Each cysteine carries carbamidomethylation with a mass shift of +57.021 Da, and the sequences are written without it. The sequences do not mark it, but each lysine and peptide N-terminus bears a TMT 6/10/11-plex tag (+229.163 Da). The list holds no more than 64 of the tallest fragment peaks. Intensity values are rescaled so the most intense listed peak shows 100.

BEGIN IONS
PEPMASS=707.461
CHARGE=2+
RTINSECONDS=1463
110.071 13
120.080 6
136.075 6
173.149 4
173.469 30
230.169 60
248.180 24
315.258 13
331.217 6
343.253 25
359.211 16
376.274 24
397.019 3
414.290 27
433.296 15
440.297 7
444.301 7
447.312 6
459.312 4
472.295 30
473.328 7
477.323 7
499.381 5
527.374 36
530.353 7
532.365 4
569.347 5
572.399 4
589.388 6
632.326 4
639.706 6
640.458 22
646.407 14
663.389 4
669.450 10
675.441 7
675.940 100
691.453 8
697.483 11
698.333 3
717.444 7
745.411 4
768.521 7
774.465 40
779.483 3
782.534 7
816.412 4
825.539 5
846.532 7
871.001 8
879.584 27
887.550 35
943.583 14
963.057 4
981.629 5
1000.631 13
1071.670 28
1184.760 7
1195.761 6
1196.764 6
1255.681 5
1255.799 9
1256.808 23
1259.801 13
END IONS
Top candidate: IAIIGAGGVGK
Confidence: very high, 99%
Modifications: only the fixed ones; Calculated monoisotopic mass: 1412.9121 Da; Share of listed intensity explained: 46%; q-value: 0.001; From protein: Homoserine dehydrogenase (CTHT_0043810, G0S8X8); Location: 9-19; Taxon: Chaetomium thermophilum
Explained peaks:
intact tag	230.169
a(1)	315.258
b(1)	343.253
y(1)	376.274
b(2)	414.290
y(2)	433.296
a(3)	499.381
b(3)	527.374
y(3)	532.365
y(4)	589.388
b(4)	640.458
y(5)	646.407
b(5)	697.483
y(6)	717.444
b(6)	768.521
y(7)	774.465
b(7)	825.539
y(8)	887.550
b(9)	981.629
y(9)	1000.631
y(10)	1071.670

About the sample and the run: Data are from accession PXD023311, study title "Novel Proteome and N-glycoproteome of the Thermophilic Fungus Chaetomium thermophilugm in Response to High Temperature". Derived from Thermochaetoides thermophila. Sample details: strain: CGMCC 3.17990; material: mycelium; medium: CCM medium; time: 3 days growth; temperature: 30, 50 and 55 °C mixed in one TMT set; fraction: 13. Protein cleavage by trypsin. Acquisition: HCD on Q Exactive Plus.